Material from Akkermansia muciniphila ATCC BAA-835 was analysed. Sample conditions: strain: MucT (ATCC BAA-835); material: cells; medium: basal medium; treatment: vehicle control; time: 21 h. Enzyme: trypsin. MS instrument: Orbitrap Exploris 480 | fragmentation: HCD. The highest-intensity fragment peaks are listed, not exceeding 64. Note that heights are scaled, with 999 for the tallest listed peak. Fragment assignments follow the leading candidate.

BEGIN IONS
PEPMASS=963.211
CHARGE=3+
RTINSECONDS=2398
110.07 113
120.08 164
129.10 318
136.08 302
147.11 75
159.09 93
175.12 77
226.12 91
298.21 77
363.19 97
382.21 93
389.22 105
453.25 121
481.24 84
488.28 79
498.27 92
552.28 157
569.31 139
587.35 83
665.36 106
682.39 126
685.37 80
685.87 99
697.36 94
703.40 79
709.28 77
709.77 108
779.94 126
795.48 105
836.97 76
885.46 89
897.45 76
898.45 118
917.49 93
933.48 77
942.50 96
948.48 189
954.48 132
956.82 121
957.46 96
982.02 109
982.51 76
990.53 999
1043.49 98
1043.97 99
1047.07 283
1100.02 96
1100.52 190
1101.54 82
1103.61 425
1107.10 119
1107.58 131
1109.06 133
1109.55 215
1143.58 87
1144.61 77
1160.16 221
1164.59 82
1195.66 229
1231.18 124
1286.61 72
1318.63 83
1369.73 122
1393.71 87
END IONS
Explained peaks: y1 = 147.11 | y3 = 389.22 | y4 = 488.28 | y5 = 587.35 | y16²⁺ = 885.46 | y18²⁺ = 990.53 | y19²⁺ = 1047.07 | y20²⁺ = 1103.61 | y21²⁺ = 1160.16 | y22²⁺ = 1195.66 | y23²⁺ = 1231.18 | b6 = 498.27 | b7 = 569.31 | b8 = 682.39 | y1-H2O = 129.10 | y18-NH3²⁺ = 982.02 | b6-NH3 = 481.24 | b7-NH3 = 552.28 | b8-NH3 = 665.36 | internal AIL = 298.21
Candidates, best first:
- LGANAAAILIPIGAEDQLRGQIDVVNQK | 0.90
Mods: none; Calculated mass: 2886.5927 Da; Share of listed intensity explained: 45%; Backbone bonds with an ion: 11 of 27; From protein: Elongation factor G (fusA, B2UMU2); Position in protein: 176-203; Stretches of unproven order: L1-A5, P11-I12, G13-D23, N26-Q27